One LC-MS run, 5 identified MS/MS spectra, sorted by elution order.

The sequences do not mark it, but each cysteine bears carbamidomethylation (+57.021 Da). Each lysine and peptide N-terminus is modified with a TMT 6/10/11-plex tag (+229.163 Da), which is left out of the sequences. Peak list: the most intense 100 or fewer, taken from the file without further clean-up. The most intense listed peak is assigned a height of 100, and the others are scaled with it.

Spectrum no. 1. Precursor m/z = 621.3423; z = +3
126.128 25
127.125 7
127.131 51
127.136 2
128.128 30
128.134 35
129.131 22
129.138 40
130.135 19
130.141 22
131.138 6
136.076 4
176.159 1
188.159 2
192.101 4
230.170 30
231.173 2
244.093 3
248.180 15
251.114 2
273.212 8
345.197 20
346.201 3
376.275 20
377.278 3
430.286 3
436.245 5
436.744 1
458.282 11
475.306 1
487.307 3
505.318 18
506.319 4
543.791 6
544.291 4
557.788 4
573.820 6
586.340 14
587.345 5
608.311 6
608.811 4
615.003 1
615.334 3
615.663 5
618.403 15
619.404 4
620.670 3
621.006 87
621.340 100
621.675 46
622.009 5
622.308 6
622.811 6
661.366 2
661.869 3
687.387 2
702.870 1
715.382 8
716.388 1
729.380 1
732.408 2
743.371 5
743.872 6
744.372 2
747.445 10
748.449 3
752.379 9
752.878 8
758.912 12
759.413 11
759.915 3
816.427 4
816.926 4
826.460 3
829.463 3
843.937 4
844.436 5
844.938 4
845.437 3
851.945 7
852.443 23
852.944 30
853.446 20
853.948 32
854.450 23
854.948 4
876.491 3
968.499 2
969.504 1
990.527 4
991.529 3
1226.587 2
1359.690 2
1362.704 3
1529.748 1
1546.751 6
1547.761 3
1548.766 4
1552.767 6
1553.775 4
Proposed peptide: DIQERNEEIEK isolated at M+1 (secure, 99%)
Modified residues: only the fixed ones | From protein: A-kinase anchor protein 9 (AKAP9, Q99996) | Protein positions: 2138-2148
Identified fragments:
| m/z | ion |
|---|---|
| 621.340 | prec³⁺ iso1 |
| 621.006 | prec³⁺ |
| 127.131 | reporter |
| 621.675 | prec³⁺ iso2 |
| 129.138 | reporter |
| 128.134 | reporter |
| 128.128 | reporter |
| 230.170 | tag ion |
| 126.128 | reporter |
| 129.131 | reporter |
| 130.141 | reporter |
| 345.197 | b1 |
| 376.275 | y1 |
| 130.135 | reporter |
| 505.318 | y2 |
| 618.403 | y3 |
| 586.340 | b3 |
| 758.912 | y10²⁺ |
| 458.282 | b2 |
| 759.413 | y10²⁺ iso1 |
| 747.445 | y4 |
| 715.382 | b4 |
| 127.125 | reporter |
| 573.820 | y7²⁺ |
| 131.138 | reporter |
| 743.872 | b10²⁺ iso1 |
| 743.371 | b10²⁺ |
| 615.663 | prec-NH3³⁺ iso1 |
| 622.009 | prec³⁺ iso3 |
| 436.245 | b5²⁺ |
| 587.345 | b3 iso1 |
| 990.527 | y6 |
| 557.788 | b7²⁺ |
| 506.319 | y2 iso1 |
| 619.404 | y3 iso1 |
| 430.286 | a2 |
| 487.307 | y2-H2O |
| 615.334 | prec-NH3³⁺ |
| 748.449 | y4 iso1 |
| 759.915 | y10²⁺ iso2 |
| 991.529 | y6 iso1 |
| 377.278 | y1 iso1 |
| 346.201 | b1 iso1 |
| 876.491 | y5 |
| 1226.587 | b8-NH3 |
| 127.136 | reporter |
| 968.499 | b6-NH3 |
| 231.173 | tag ion iso1 |
| 687.387 | a4 |
| 744.372 | b10²⁺ iso2 |
| 615.003 | prec-H2O³⁺ |
| 436.744 | b5²⁺ iso1 |
| 716.388 | b4 iso1 |
| 969.504 | b6-NH3 iso1 |

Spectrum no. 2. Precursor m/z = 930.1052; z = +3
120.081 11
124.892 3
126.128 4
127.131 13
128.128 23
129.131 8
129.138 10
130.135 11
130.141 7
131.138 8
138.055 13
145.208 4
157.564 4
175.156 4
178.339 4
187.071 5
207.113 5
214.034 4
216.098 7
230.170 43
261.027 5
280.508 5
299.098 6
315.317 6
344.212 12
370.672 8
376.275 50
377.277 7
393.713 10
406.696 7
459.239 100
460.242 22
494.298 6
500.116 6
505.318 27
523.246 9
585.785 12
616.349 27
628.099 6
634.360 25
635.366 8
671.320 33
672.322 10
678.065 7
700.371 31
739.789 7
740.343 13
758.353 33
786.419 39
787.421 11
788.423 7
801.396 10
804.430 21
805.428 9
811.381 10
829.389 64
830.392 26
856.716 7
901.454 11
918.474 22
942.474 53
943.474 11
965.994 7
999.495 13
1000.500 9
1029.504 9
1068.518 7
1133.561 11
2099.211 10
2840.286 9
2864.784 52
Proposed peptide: NDPDSALGNGSGEFSQNSM[Oxidation]EEK isolated at M+1 (probable, 85%)
Modified residues: oxidation on M19 | From protein: Cordon-bleu protein-like 1 (COBLL1, Q53SF7) | Protein positions: 457-478
Identified fragments:
| m/z | ion |
|---|---|
| 459.239 | b2 |
| 829.389 | b6 |
| 942.474 | b7 |
| 376.275 | y1 |
| 230.170 | tag ion |
| 758.353 | b5 |
| 671.320 | b4 |
| 616.349 | y3-H2O |
| 505.318 | y2 |
| 830.392 | b6 iso1 |
| 634.360 | y3 |
| 128.128 | reporter |
| 460.242 | b2 iso1 |
| 918.474 | y6-CH4SO |
| 804.430 | y5-CH4SO |
| 127.131 | reporter |
| 740.343 | b5-H2O |
| 999.495 | b8 |
| 344.212 | b1 |
| 1133.561 | y8-CH4SO |
| 120.081 | imm(F) |
| 943.474 | b7 iso1 |
| 130.135 | reporter |
| 129.138 | reporter |
| 801.396 | a6 |
| 672.322 | b4 iso1 |
| 811.381 | b6-H2O |
| 805.428 | y5-CH4SO iso1 |
| 1000.500 | b8 iso1 |
| 635.366 | y3 iso1 |
| 129.131 | reporter |
| 131.138 | reporter |
| 377.277 | y1 iso1 |
| 130.141 | reporter |
| 216.098 | internal SQ |
| 187.071 | internal GE |
| 126.128 | reporter |

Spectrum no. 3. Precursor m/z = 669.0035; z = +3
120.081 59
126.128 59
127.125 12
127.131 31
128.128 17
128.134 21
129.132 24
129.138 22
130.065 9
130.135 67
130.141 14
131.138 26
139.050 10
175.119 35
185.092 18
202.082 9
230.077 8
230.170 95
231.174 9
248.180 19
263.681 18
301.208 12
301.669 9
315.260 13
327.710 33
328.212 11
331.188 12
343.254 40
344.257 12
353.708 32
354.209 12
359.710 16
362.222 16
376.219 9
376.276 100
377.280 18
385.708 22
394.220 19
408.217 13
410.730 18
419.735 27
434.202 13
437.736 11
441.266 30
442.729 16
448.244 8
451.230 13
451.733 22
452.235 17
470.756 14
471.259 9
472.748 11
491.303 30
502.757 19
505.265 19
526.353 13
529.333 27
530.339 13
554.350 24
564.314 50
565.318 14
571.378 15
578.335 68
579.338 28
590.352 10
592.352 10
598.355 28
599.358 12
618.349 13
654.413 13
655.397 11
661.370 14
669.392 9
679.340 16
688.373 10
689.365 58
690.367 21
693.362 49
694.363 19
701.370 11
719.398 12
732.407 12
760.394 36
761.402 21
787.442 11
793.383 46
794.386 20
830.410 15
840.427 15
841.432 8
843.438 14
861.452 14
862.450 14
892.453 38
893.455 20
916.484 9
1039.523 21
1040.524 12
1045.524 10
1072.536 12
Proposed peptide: LWCATTSNFDSDK isolated at M+2 (secure, 99%)
Modified residues: only the fixed ones | From protein: Matrix metalloproteinase-9 (MMP9, P14780) | Protein positions: 371-383
Identified fragments:
| m/z | ion |
|---|---|
| 376.276 | y1 |
| 230.170 | tag ion |
| 578.335 | y3 |
| 130.135 | reporter |
| 120.081 | imm(F) |
| 126.128 | reporter |
| 689.365 | b3 |
| 693.362 | y4 |
| 343.254 | b1 |
| 760.394 | b4 |
| 127.131 | reporter |
| 491.303 | y2 |
| 579.338 | y3 iso1 |
| 529.333 | b2 |
| 131.138 | reporter |
| 129.132 | reporter |
| 129.138 | reporter |
| 690.367 | b3 iso1 |
| 761.402 | b4 iso1 |
| 128.134 | reporter |
| 694.363 | y4 iso1 |
| 377.280 | y1 iso1 |
| 128.128 | reporter |
| 840.427 | y5 |
| 130.141 | reporter |
| 843.438 | b5-H2O |
| 661.370 | a3 |
| 862.450 | b5 iso1 |
| 861.452 | b5 |
| 315.260 | a1 |
| 530.339 | b2 iso1 |
| 127.125 | reporter |
| 732.407 | a4 |
| 344.257 | b1 iso1 |
| 231.174 | tag ion iso1 |
| 841.432 | y5 iso1 |

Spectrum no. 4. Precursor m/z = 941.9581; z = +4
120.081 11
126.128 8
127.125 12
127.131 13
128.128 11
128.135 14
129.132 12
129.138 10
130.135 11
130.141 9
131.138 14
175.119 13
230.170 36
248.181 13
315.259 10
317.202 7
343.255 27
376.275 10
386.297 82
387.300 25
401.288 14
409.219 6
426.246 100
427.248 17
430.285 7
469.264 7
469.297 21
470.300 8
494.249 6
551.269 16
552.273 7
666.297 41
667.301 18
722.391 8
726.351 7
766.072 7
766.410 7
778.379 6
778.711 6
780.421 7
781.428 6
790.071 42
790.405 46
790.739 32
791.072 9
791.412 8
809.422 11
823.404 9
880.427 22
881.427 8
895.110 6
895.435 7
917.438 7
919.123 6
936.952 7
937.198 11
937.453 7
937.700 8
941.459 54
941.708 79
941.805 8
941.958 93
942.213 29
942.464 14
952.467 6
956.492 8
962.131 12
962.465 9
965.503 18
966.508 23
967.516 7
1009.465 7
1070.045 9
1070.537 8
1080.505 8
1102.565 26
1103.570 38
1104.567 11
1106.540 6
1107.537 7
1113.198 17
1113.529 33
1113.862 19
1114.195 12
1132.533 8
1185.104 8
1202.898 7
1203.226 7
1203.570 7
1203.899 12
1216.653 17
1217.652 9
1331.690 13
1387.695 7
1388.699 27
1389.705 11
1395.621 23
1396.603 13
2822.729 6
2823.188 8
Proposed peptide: SLYESFVSSSDRLRELGPDGEEAEGPGAGDGPPR isolated at M+2 (probable, 90%)
Modified residues: only the fixed ones | From protein: Negative elongation factor E (NELFE, P18615) | Protein positions: 131-164
Identified fragments:
| m/z | ion |
|---|---|
| 426.246 | y4 |
| 941.958 | prec⁴⁺ iso2 |
| 941.708 | prec⁴⁺ iso1 |
| 941.459 | prec⁴⁺ |
| 790.405 | b19³⁺ iso1 |
| 790.071 | b19³⁺ |
| 230.170 | tag ion |
| 1113.529 | b30³⁺ iso1 |
| 790.739 | b19³⁺ iso2 |
| 942.213 | prec⁴⁺ iso3 |
| 1395.621 | y15 |
| 880.427 | y10 |
| 1113.862 | b30³⁺ iso2 |
| 1113.198 | b30³⁺ |
| 427.248 | y4 iso1 |
| 131.138 | reporter |
| 128.135 | reporter |
| 175.119 | y1 |
| 127.131 | reporter |
| 1114.195 | b30³⁺ iso3 |
| 129.132 | reporter |
| 127.125 | reporter |
| 120.081 | imm(F) |
| 809.422 | b5 |
| 130.135 | reporter |
| 937.198 | prec-NH3⁴⁺ |
| 128.128 | reporter |
| 129.138 | reporter |
| 791.072 | b19³⁺ iso3 |
| 823.404 | y9 |
| 1070.045 | b17-NH3²⁺ |
| 130.141 | reporter |
| 1080.505 | y12 |
| 126.128 | reporter |
| 956.492 | b6 |
| 881.427 | y10 iso1 |
| 722.391 | b4 |
| 937.700 | prec-NH3⁴⁺ iso2 |
| 317.202 | b1 |
| 937.453 | prec-NH3⁴⁺ iso1 |
| 1009.465 | y11 |
| 936.952 | prec-H2O⁴⁺ |
| 726.351 | y8 |
| 430.285 | b2 |
| 895.110 | b22³⁺ |
| 781.428 | a5 |
| 409.219 | y4-NH3 |

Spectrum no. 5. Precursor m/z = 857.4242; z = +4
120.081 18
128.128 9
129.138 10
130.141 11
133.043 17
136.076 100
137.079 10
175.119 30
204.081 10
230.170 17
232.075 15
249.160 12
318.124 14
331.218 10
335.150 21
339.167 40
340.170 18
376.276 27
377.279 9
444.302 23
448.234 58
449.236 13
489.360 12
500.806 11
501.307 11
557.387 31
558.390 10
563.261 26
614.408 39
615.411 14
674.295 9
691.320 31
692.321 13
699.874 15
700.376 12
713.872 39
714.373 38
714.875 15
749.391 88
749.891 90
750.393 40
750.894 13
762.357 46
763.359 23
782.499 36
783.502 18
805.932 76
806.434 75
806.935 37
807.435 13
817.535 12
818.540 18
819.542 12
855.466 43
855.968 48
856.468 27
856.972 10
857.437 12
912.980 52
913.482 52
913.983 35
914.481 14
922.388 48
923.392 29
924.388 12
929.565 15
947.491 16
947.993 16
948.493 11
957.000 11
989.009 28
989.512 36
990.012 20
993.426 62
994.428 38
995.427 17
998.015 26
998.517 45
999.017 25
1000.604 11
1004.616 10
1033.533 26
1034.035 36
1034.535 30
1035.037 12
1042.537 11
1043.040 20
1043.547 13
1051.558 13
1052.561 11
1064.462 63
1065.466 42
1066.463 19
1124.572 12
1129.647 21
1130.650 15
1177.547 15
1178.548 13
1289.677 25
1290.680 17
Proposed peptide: TLLGPAFAECHALVDSTAYLAACAQDLCR isolated at M+3 (secure, 99%)
Modified residues: only the fixed ones | From protein: Mucin-5B (MUC5B, Q9HC84) | Protein positions: 265-293
Identified fragments:
| m/z | ion |
|---|---|
| 136.076 | imm(Y) |
| 749.891 | b12²⁺ iso1 |
| 749.391 | b12²⁺ |
| 805.932 | b13²⁺ |
| 806.434 | b13²⁺ iso1 |
| 1064.462 | y9 |
| 993.426 | y8 |
| 448.234 | y3 |
| 912.980 | b15²⁺ |
| 913.482 | b15²⁺ iso1 |
| 922.388 | y7 |
| 855.968 | b14²⁺ iso1 |
| 762.357 | y6 |
| 998.517 | b17-H2O²⁺ iso1 |
| 855.466 | b14²⁺ |
| 1065.466 | y9 iso1 |
| 750.393 | b12²⁺ iso2 |
| 713.872 | b11²⁺ |
| 614.408 | b4 |
| 714.373 | b11²⁺ iso1 |
| 994.428 | y8 iso1 |
| 806.935 | b13²⁺ iso2 |
| 1034.035 | b18-H2O²⁺ iso1 |
| 782.499 | b6 |
| 913.983 | b15²⁺ iso2 |
| 691.320 | y5 |
| 557.387 | b3 |
| 1034.535 | b18-H2O²⁺ iso2 |
| 175.119 | y1 |
| 923.392 | y7 iso1 |
| 856.468 | b14²⁺ iso2 |
| 998.015 | b17-H2O²⁺ |
| 1033.533 | b18-H2O²⁺ |
| 563.261 | y4 |
| 1289.677 | b10 |
| 999.017 | b17-H2O²⁺ iso2 |
| 444.302 | b2 |
| 763.359 | y6 iso1 |
| 1129.647 | b9 |
| 335.150 | y2 |
| 1043.040 | b18²⁺ iso1 |
| 1066.463 | y9 iso2 |
| 783.502 | b6 iso1 |
| 120.081 | imm(F) |
| 1290.680 | b10 iso1 |
| 995.427 | y8 iso2 |
| 230.170 | tag ion |
| 133.043 | imm(C(cam)) |
| 947.993 | b16-H2O²⁺ iso1 |
| 947.491 | b16-H2O²⁺ |
| 929.565 | b7 |
| 1177.547 | y10 |
| 1130.650 | b9 iso1 |
| 232.075 | internal AC |
| 714.875 | b11²⁺ iso2 |
| 318.124 | y2-NH3 |
| 914.481 | b15²⁺ iso3 |
| 615.411 | b4 iso1 |
| 1043.547 | b18²⁺ iso2 |
| 1178.548 | y10 iso1 |
| 750.894 | b12²⁺ iso3 |
| 449.236 | internal TAYL |
| 807.435 | b13²⁺ iso3 |
| 692.321 | y5 iso1 |
| 1035.037 | b18-H2O²⁺ iso3 |
| 924.388 | y7 iso2 |
| 948.493 | b16-H2O²⁺ iso2 |
| 130.141 | reporter |
| 1000.604 | b8 |
| 1042.537 | b18²⁺ |
| 204.081 | internal AC-CO |
| 856.972 | b14²⁺ iso3 |
| 129.138 | reporter |
| 137.079 | imm(Y) iso1 |
| 331.218 | b1 |
| 558.390 | b3 iso1 |
| 674.295 | y5-NH3 |
| 128.128 | reporter |

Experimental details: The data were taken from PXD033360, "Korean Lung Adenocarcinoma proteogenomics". The sample derives from Homo sapiens. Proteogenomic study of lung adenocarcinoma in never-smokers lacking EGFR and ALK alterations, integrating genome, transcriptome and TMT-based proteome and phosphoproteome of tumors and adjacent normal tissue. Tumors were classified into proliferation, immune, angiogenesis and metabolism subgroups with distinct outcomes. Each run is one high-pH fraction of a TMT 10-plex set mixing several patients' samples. The sample: material: lung tissue; clinical group: never-smoker lung adenocarcinoma without EGFR or ALK alteration; extract: tryptic peptides, high-pH reversed-phase fraction, global proteome; fraction: 9. Digest: trypsin. Spectra from Q Exactive, fragmentation method HCD.